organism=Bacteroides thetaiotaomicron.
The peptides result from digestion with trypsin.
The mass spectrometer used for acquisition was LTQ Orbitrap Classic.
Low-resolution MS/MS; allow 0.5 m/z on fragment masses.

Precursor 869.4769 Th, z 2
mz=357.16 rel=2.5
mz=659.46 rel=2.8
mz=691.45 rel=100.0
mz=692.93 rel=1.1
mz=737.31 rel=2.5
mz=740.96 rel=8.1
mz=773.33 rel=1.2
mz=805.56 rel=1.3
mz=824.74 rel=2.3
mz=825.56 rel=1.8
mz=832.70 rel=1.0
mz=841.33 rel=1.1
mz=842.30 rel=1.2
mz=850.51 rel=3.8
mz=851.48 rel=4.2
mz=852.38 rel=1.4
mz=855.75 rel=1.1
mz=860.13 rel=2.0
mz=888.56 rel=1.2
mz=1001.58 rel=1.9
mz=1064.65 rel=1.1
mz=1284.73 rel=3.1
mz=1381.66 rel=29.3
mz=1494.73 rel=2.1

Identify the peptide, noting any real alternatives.
TGVVPPADIDVIM[Oxidation]VAPK
Reliability: 99%
Next best: n/a

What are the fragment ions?
b4 at 357.16; y13^2+ at 691.45; b8 at 737.31; y14^2+ at 740.96; b9 at 850.51; y12 at 1284.73; y13 at 1381.66; b15 at 1494.73

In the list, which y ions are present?
y12, y13 and y14.

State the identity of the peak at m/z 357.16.
The peak at m/z 357.16 is the ion b4, which here means the first 4 residues (TGVV), charge 1+.

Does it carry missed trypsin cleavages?
The peptide contains none.

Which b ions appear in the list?
b4, b8, b9 and b15.